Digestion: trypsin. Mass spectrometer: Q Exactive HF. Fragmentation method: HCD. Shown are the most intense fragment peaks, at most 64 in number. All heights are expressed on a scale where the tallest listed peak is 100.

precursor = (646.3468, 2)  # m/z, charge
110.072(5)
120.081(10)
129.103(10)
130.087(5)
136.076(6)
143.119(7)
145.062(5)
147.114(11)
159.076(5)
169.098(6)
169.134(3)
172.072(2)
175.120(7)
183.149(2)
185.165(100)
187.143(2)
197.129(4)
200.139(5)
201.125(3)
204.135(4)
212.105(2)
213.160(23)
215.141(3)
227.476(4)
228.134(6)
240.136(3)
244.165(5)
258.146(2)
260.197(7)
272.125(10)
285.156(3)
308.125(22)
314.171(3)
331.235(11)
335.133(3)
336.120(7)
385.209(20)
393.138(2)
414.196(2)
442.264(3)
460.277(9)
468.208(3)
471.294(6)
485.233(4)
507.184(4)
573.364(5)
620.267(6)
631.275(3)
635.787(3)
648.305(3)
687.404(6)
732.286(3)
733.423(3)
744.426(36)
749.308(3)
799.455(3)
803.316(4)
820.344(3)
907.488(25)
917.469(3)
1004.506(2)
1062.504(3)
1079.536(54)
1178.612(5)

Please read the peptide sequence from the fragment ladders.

Precursor (2+) at m/z 646.3468: neutral mass 1290.679 Da.

Beginning at water plus a proton (19.018), read the y ions from the C-terminus:
y1 147.114: +128.096 = K
y2 260.197: +113.083 = L/I
y3 331.235: +71.038 = A
y4 460.277: +129.042 = E
y5 573.364: +113.087 = L/I
y6 687.404: +114.040 = N
y7 744.426: +57.022 = G
y8 907.488: +163.062 = Y
y9 1079.536: +172.048 = D(+57.02)
y10 1178.612: +99.076 = V
MH+ exceeds the last y ion by 113.07, corresponding to L/I

Take a proton (1.007) as the start and read the b series from the N-terminus:
b2 213.160: +212.153 = a mass that would fit L/I + V
b3 385.209: +172.049 = D(+57.02)

matched_peptide = LVD(+57.02)YGNLEALK; calculated_mass = 1290.682 Da. Telling L from I takes more than these masses.

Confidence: strong
Assignments:
y1: 147.114
y2: 260.197
y3: 331.235
y4: 460.277
y5: 573.364
y6: 687.404
y7: 744.426
y8: 907.488
y9: 1079.536
y10: 1178.612
b2: 213.160
b3: 385.209
y1-H2O: 129.103
y1-NH3: 130.087
y4-H2O: 442.264
y9-NH3: 1062.504
a2: 185.165
int(GN): 172.072
int(NL-CO): 200.139
int(NL): 228.134
int(VD(+57.02)): 272.125
int(GNL): 285.156
int(D(+57.02)Y-CO): 308.125
int(LEA): 314.171
int(YGN): 335.133
int(D(+57.02)Y): 336.120
int(D(+57.02)YG): 393.138
int(GNLE): 414.196
int(D(+57.02)YGN): 507.184
imm(Y): 136.076